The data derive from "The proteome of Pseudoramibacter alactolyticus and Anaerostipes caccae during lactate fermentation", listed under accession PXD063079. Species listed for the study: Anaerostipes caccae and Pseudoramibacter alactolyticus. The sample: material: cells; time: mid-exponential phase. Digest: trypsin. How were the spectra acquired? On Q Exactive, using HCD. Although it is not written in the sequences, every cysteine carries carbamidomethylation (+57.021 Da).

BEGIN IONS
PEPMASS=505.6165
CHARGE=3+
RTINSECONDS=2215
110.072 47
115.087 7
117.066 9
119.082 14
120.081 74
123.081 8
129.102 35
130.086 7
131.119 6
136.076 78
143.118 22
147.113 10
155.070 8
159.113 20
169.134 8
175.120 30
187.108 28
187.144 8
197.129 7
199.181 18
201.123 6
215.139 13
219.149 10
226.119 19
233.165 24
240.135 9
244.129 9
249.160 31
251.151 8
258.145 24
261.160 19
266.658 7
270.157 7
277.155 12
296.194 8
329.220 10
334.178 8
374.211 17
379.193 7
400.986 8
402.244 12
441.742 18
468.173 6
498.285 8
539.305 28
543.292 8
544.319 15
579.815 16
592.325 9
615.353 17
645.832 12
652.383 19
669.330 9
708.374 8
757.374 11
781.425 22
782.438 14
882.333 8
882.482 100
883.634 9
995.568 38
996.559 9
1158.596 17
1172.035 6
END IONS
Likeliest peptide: VSGIYITEIHNLR
Conf.: almost certain
Formula: C68H111N19O20
Calculated monoisotopic mass: 1513.8253 Da
Precursor mass error: +1.6 ppm
Cleavages seen: 11 of 12
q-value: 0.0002
From protein: Type II secretion system protein G (ANACAC_03119, B0MI07)
Location: 114-126
Protein's organism: Anaerostipes caccae
What each peak is:
| m/z | ion |
|---|---|
| 110.072 | imm H |
| 136.076 | imm Y |
| 159.113 | a2 |
| 175.120 | y1 |
| 187.108 | b2 |
| 187.144 | int. IT-CO |
| 197.129 | int. IT-H2O |
| 215.139 | int. IT |
| 226.119 | b3-H2O |
| 240.135 | int. SGI-H2O |
| 244.129 | b3 |
| 249.160 | int. IY-CO |
| 251.151 | int. IH |
| 258.145 | int. SGI |
| 270.157 | y4 2+ |
| 277.155 | int. IY |
| 334.178 | int. GIY |
| 402.244 | y3 |
| 441.742 | y7 2+ |
| 498.285 | y8 2+ |
| 539.305 | y4 |
| 579.815 | y9 2+ |
| 615.353 | b6-H2O |
| 652.383 | y5 |
| 708.374 | y12 2+ |
| 781.425 | y6 |
| 882.482 | y7 |
| 995.568 | y8 |